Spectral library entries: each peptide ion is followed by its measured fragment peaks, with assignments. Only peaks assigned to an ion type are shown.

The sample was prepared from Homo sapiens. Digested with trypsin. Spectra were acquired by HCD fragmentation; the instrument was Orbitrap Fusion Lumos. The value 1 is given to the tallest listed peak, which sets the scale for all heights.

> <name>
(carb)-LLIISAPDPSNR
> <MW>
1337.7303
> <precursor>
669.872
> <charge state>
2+
# m/e, Int., ion
129.102, 0.13, a1+
157.097, 0.23, b1+
167.081, 0.04, int(PS-H2O)
175.119, 0.12, y1+
183.112, 0.03, int(IS-H2O)
185.092, 0.06, int(PS)
199.181, 0.07, int(LI-CO)
201.123, 0.10, int(IS)
227.175, 0.06, int(LI)
238.118, 0.03, int(SAP-H2O)
242.186, 0.04, a2+
256.129, 0.04, int(SAP)
270.181, 0.99, b2+
284.124, 0.05, int(APD)
355.270, 0.06, a3+
383.265, 0.67, b3+
456.218, 0.03, y4-NH3+
473.247, 1.00, y4+
496.349, 0.12, b4+
565.370, 0.08, b5-H2O+
685.326, 0.59, y6+
756.364, 0.24, y7+
843.396, 0.71, y8+
956.479, 0.49, y9+
1069.562, 0.10, y10+
How sure: 0.90

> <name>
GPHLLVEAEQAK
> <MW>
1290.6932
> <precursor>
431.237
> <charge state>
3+
# m/e, Int., ion
110.071, 0.13, imm(H)
129.102, 0.17, y1-H2O+
130.086, 0.10, y1-NH3+
147.113, 0.19, y1+
155.081, 0.15, b2+
173.092, 0.08, int(EA-CO)
183.076, 0.11, int(EA-H2O)
200.103, 0.06, int(QA)
200.139, 0.05, y2-H2O+
201.087, 0.11, int(EA)
201.123, 0.08, y2-NH3+
207.124, 0.04, int(PH-CO)
218.150, 0.34, y2+
223.155, 0.05, int(HL-CO)
229.118, 0.05, int(VE)
235.119, 0.11, int(PH)
240.098, 0.15, int(EQ-H2O)
251.150, 0.10, int(HL)
258.108, 0.11, int(EQ)
259.657, 0.03, b5++
274.130, 0.16, b3-H2O+
292.140, 0.22, b3+
311.135, 0.08, int(AEQ-H2O)
312.119, 0.14, int(EAE-H2O)
328.198, 0.18, y3-H2O+
329.146, 0.24, int(AEQ)
329.181, 0.33, y3-NH3+
330.130, 0.04, int(EAE)
346.208, 0.21, y3+
348.203, 0.05, int(PHL)
364.235, 0.04, int(HLL)
377.229, 0.18, a4+
400.183, 0.08, int(AEQA)
405.224, 0.53, b4+
457.241, 0.26, y4-H2O+
461.286, 0.04, int(PHLL)
475.251, 0.38, y4+
490.314, 0.34, a5+
518.309, 0.79, b5+
546.288, 1.00, y5+
589.385, 0.14, a6+
617.377, 0.30, b6+
657.321, 0.57, y6-H2O+
675.331, 0.75, y6+
746.421, 0.08, b7+
774.401, 0.06, y7+
How sure: 0.99

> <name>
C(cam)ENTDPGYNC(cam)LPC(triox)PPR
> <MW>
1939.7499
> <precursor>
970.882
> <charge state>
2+
# m/e, Int., ion
127.087, 0.02, int(PG-CO)
133.043, 0.02, a1+
136.076, 0.02, imm(Y)
155.081, 0.02, int(PG)
175.119, 0.11, y1+
216.097, 0.01, int(NT)
244.092, 0.03, int(EN)
262.085, 0.02, a2+
272.172, 0.12, y2+
290.080, 0.06, b2+
351.214, 0.03, y3-H2O+
369.224, 1.00, y3+
404.123, 0.04, b3+
432.187, 0.02, int(PGYN)
487.161, 0.01, b4-H2O+
505.172, 0.02, b4+
520.218, 0.04, y4+
592.219, 0.02, int(PGYNC(cam))
602.188, 0.02, b5-H2O+
603.173, 0.02, b5-NH3+
617.271, 0.14, y5+
620.198, 0.05, b5+
705.302, 0.04, int(PGYNC(cam)L)
937.335, 0.04, b8+
1307.470, 0.02, b11-NH3+
1321.568, 0.03, y11+
1324.492, 0.02, b11+
How sure: 0.90